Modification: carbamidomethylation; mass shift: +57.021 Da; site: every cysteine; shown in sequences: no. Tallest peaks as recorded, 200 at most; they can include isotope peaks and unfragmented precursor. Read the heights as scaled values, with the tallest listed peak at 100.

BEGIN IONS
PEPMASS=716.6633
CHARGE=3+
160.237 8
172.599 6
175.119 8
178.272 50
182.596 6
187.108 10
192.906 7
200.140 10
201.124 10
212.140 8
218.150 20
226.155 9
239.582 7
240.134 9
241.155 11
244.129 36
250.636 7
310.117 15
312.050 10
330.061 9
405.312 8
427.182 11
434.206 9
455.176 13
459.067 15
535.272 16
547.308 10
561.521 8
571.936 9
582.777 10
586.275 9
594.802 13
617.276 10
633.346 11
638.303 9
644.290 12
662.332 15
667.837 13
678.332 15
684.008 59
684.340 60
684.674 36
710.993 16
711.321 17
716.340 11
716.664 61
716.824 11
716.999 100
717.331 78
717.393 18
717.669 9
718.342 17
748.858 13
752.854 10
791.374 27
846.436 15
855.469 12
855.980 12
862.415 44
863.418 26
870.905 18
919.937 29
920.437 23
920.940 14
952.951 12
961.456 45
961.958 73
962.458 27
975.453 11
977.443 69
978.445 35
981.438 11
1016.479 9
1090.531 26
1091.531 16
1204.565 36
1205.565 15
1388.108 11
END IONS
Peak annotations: 200.140 (y_2-H2O), 201.124 (y_2-NH3), 212.140 (b_2-H3PO4), 218.150 (y_2), 310.117 (b_2), 547.308 (y_5), 586.275 (b_9++), 594.802 (b_10-H3PO4++), 662.332 (y_6), 684.008 (prec-H3PO4+++), 684.340 (prec-H3PO4+++ M+1), 684.674 (prec-H3PO4+++ M+2), 710.993 (prec-NH3+++), 711.321 (prec-NH3+++ M+1), 716.664 (prec+++), 716.999 (prec+++ M+1), 717.331 (prec+++ M+2), 717.669 (prec+++ M+3), 791.374 (y_7), 846.436 (b_7-H3PO4), 862.415 (y_8), 863.418 (y_8 M+1), 919.937 (y_16++), 920.437 (y_16++ M+1), 920.940 (y_16++ M+2), 961.456 (y_17-H3PO4++), 961.958 (y_17-H3PO4++ M+1), 962.458 (y_17-H3PO4++ M+2), 977.443 (y_9), 978.445 (y_9 M+1), 1090.531 (y_10), 1091.531 (y_10 M+1), 1204.565 (y_11), 1205.565 (y_11 M+1)
Ranking:
1) KT[Phospho]VDEYKNLDAEDESLAK, probability 99%
Modifications: phosphorylation on T2; Formula: C88H143N22O38P; Theoretical neutral mass: 2146.9671 Da; Precursor error: +0.4 ppm; Matched intensity: 66%; Order not fixed by the main ion series: K1-T2, V3-K7, E14-L16, A17-K18

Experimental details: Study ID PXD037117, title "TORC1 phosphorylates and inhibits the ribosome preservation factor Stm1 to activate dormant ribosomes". Species listed for the study: Saccharomyces cerevisiae and Homo sapiens. Conditions of this sample: extract: phosphopeptides (Fe(III)-IMAC enrichment). Instrument: Orbitrap Fusion Lumos.